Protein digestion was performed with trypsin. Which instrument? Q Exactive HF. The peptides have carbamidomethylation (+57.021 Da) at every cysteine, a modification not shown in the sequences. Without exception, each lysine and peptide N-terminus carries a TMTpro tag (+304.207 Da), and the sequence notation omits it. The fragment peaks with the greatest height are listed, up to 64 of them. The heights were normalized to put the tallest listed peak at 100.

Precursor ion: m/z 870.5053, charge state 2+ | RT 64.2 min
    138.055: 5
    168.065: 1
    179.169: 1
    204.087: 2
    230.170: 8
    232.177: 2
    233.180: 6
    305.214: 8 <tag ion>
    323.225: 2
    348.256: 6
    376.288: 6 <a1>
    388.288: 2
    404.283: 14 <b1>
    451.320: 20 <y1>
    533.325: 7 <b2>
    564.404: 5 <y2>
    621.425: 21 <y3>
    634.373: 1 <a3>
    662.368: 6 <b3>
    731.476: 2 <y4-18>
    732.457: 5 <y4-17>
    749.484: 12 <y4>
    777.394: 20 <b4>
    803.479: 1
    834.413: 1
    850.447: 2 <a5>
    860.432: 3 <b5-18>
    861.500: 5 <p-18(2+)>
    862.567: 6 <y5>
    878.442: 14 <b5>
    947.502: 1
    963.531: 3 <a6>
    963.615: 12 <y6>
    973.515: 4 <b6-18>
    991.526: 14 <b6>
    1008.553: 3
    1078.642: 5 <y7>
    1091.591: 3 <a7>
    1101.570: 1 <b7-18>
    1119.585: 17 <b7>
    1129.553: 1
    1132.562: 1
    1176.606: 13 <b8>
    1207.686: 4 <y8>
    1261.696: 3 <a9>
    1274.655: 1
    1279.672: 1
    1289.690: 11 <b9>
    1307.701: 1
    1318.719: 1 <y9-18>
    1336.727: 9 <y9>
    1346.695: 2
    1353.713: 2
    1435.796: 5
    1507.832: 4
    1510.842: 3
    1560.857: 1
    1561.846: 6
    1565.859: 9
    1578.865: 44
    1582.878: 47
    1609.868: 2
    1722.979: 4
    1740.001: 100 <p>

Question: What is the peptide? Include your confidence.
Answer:
  VEEDTLQGLK, secure

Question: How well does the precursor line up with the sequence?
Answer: A theoretical m/z of 870.5054 puts the error at -0.1 ppm.